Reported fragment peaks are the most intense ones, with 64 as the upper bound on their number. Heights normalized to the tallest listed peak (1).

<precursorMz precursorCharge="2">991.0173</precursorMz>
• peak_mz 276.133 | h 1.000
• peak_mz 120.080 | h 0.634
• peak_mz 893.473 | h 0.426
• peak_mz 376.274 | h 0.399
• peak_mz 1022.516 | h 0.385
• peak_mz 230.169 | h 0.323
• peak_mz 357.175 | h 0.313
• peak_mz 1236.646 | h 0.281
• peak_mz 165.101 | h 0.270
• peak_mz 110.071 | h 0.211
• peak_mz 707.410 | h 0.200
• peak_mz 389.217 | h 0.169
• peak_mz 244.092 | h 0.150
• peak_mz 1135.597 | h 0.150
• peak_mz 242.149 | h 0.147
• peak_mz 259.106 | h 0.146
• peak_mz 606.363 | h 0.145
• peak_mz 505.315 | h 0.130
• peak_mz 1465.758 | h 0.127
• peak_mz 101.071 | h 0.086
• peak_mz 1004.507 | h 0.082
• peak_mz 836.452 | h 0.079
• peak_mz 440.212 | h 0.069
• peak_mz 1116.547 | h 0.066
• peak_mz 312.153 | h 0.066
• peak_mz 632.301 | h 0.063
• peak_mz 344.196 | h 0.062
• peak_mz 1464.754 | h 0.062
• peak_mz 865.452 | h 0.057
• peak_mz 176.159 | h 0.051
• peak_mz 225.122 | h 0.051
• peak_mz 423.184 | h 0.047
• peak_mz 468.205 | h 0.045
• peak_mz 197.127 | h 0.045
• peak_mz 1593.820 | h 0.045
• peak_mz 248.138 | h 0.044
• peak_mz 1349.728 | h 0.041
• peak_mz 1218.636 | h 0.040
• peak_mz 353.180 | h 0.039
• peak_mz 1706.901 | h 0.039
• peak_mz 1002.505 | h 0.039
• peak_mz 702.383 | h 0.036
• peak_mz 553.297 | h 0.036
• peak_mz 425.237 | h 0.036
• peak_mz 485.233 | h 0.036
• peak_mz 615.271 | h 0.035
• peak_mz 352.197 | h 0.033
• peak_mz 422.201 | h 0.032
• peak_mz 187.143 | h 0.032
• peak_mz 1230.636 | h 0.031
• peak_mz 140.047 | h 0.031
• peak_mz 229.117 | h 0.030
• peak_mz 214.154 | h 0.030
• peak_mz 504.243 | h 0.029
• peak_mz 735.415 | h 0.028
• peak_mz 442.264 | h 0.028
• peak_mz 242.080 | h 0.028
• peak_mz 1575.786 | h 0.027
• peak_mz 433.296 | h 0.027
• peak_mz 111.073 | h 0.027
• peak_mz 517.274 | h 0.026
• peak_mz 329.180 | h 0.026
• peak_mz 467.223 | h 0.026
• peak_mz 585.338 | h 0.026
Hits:
* FQIQDITIEGETTEK[TMT6plex] | confident
Mods: a TMT 6/10/11-plex tag on K15
Precursor error: -2.7 ppm
Bond coverage: 13 of 14
Protein: Spectrin beta chain (NEMVEDRAFT_v1g165235, A7S1C0)
Residues: 127-141
Precursor neutral mass: 1980.020 Da
Order taken from the database: F1-Q2
Annotation: 276.133 -> b2; 120.080 -> Imm-F; 893.473 -> y6; 376.274 -> y1; 1022.516 -> y7; 230.169 -> cleaved tag; 357.175 -> internal-IQD; 1236.646 -> y9; 707.410 -> y4; 389.217 -> b3; 244.092 -> internal-QD; 1135.597 -> y8; 242.149 -> internal-QI; 259.106 -> b2-17; 606.363 -> y3; 505.315 -> y2; 101.071 -> Imm-Q; 1004.507 -> y7-18; 836.452 -> y5; 632.301 -> b5; 1464.754 -> y11; 248.138 -> a2; 1349.728 -> y10; 1218.636 -> y9-18; 485.233 -> internal-QIQD; 615.271 -> b5-17; 229.117 -> internal-DI; 214.154 -> internal-QI-28; 1575.786 -> y12-17; 517.274 -> b4

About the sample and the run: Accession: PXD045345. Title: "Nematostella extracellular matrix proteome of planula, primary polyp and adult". The material is from Nematostella vectensis. Sample conditions: material: decellularized mesoglea (extracellular matrix). The digest was prepared with trypsin. Acquired on Q Exactive.